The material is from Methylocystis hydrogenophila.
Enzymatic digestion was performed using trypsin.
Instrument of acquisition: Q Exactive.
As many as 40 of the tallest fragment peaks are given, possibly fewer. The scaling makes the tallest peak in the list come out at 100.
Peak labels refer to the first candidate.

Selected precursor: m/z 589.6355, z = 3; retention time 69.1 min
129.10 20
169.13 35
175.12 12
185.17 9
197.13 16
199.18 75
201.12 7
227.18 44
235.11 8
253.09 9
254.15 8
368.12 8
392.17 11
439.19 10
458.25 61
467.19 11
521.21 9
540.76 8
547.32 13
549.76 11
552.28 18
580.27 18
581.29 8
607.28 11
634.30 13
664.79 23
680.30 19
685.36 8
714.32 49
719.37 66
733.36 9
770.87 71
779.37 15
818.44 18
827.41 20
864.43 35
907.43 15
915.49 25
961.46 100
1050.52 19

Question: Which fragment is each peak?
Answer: 175.12 [y1], 392.17 [y3], 521.21 [y4], 634.30 [y5], 733.36 [y6], 961.46 [y8], 549.76 [y9(2+)], 607.28 [y10(2+)], 664.79 [y11(2+)], 714.32 [y12(2+)], 770.87 [y13(2+)], 827.41 [y14(2+)], 227.18 [b2], 540.76 [y9-18(2+)], 199.18 [a2], 253.09 [int(DH)], 368.12 [int(DDH)], 467.19 [int(VDDH)]

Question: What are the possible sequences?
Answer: ILIVDDHPMVIEGC(cam)R
Confidence in the match: confident